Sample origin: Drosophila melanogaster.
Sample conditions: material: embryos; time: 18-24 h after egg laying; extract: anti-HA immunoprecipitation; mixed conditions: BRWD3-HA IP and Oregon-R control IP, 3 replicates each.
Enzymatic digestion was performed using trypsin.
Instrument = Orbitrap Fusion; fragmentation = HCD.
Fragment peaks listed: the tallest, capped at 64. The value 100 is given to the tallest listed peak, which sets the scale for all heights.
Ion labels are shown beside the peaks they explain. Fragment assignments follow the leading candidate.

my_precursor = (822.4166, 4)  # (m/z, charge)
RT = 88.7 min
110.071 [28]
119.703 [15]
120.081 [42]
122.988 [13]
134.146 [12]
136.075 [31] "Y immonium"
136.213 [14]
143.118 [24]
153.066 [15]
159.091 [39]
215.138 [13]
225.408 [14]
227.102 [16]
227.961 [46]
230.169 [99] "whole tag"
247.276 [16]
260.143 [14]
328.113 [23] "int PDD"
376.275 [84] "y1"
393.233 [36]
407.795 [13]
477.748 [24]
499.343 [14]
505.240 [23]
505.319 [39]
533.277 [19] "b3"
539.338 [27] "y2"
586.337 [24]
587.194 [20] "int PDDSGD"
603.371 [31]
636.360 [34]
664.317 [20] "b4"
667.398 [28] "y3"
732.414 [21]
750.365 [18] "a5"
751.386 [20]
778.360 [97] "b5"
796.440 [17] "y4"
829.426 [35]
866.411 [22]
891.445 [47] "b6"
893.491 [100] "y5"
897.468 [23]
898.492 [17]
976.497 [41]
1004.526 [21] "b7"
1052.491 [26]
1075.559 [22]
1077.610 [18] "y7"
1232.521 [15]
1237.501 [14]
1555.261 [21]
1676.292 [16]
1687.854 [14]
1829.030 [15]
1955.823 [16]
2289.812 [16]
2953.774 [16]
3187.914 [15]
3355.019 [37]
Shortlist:
1) (tmt)-SSEMNILLPDDSGDYTELALPEQYK(tmt)	fairly confident, 90%
Formula: C139[13C]8H230N30[15N]2O50S
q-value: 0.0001
Source protein: Adenylyl cyclase-associated protein (capt, Q9VPX6)
Neutral mass: 3285.637 Da